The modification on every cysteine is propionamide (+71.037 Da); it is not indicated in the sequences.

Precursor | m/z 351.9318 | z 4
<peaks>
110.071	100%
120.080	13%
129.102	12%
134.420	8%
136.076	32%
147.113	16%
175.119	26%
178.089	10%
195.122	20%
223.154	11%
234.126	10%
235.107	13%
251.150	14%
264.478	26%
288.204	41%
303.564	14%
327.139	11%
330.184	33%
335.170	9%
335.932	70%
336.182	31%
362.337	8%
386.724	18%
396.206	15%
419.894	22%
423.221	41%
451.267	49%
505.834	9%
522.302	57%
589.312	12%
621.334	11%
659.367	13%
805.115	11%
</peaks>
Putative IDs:
- M(+15.99)DRDVLHAYLR: 99%
Molecular formula: C60H97N19O18S; Theoretical neutral mass: 1403.6980 Da; Matched intensity: 67%; Backbone bonds with an ion: 7 of 10; Measured neutral mass: 1403.698 Da; Residues the ladder does not order: D2-V5
Ions assigned:
175.119 y1
288.204 y2
451.267 y3
522.302 y4
659.367 y5
330.184 y5^2
386.724 y6^2
419.894 y10^3
335.932 precursor-CH4SO^4
223.154 internal-LH-CO
235.107 internal-AY
251.150 internal-LH
110.071 imm H
136.076 imm Y
336.182 precursor-CH4SO^4 isotope

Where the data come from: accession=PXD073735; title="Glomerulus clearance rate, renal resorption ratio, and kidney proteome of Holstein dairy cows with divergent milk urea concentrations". The specimen is from Bos taurus. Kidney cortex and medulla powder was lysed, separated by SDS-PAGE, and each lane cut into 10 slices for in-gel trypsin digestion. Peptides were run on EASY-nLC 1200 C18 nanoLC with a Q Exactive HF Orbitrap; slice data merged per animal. Experimental condition: strain: German Holstein; material: kidney cortex and medulla; medium: total mixed ration, 15% crude protein. The protein sample was treated with trypsin for digestion. Measurements were performed with Q Exactive HF as the instrument.